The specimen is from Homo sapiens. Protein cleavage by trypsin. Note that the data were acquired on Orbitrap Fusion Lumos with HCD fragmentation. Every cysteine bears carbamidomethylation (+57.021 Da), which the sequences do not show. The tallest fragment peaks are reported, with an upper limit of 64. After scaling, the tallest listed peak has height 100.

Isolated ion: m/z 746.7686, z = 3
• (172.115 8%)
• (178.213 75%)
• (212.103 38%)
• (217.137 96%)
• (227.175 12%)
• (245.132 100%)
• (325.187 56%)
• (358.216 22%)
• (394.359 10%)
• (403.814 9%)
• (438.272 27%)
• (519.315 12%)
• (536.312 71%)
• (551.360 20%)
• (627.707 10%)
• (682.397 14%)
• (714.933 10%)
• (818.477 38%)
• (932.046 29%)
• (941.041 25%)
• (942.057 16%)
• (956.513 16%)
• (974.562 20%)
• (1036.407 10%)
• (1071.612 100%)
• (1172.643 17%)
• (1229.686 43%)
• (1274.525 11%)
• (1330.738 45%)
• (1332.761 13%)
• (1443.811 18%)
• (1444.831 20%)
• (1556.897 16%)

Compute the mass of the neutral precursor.
2237.284 Da; that is (m/z − 1.00728) times 3.

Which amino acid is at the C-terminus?
Lysine, K.

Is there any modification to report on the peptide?
Yes, this peptide carries a diglycine remnant of ubiquitin on K16.

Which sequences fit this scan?
  MLLPNILLTGTPGVGK[GG]TTLGK - 0.98

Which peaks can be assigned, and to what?
245.132 = b2 | 1071.612 = y10 | 217.137 = a2 | 536.312 = y10(2+) | 325.187 = internal LPN | 1330.738 = y13 | 1229.686 = y12 | 212.103 = internal PN | 818.477 = y7 | 932.046 = y18-H2O(2+) | 438.272 = internal LLPN | 941.041 = y18(2+) | 358.216 = b3 | 974.562 = y9 | 1443.811 = y14 | 1172.643 = y11 | 1556.897 = y15 | 682.397 = b6 | 519.315 = y5 | 227.175 = internal LL

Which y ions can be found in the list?
y5, y7, y9, y10, y11, y12, y13, y14, y15 and y18.

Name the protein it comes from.
Adenylate kinase isoenzyme 6 (AK6, Q9Y3D8), residues 1 to 21.

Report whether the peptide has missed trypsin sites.
It has none.